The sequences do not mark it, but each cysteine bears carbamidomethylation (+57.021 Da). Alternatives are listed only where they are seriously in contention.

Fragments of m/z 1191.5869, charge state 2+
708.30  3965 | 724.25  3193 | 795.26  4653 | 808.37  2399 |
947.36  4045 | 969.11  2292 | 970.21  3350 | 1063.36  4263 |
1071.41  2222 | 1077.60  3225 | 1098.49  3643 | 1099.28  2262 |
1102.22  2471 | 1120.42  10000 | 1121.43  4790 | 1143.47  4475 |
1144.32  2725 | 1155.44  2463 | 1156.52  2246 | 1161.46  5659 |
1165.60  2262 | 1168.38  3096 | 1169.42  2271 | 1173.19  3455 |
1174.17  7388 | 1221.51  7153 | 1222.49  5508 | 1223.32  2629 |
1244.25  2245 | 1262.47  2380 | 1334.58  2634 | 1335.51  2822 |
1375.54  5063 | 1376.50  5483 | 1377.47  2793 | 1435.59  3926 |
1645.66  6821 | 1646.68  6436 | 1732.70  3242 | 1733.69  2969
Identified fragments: 708.30 is y_6; 795.26 is y_7; 1063.36 is y_10; 1120.42 is y_11; 1221.51 is y_12; 1334.58 is y_13; 1435.59 is y_14; 1645.66 is y_16; 1732.70 is y_17; 1098.49 is y_21++; 947.36 is b_9; 1161.46 is b_11; 1262.47 is b_12; 1121.43 is y_11 isotope; 1222.49 is y_12 isotope; 1646.68 is y_16 isotope; 1733.69 is y_17 isotope
Putative IDs:
#1 AN[Deamidated]GMFQSPLTLTGPNGSPYTVTK: 85%
Share of listed intensity explained: 53% | Backbone bonds with an ion: 10 of 22 | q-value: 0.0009 | Observed mass: 2381.159 Da | Order not shown by the fragments: A1-N2, G3-Q6, P8-L9, P14-G16, P18-K23

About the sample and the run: The peptides come from proteins digested with trypsin. Fragmented by CID. MS2 resolution: low (0.5 m/z tolerance).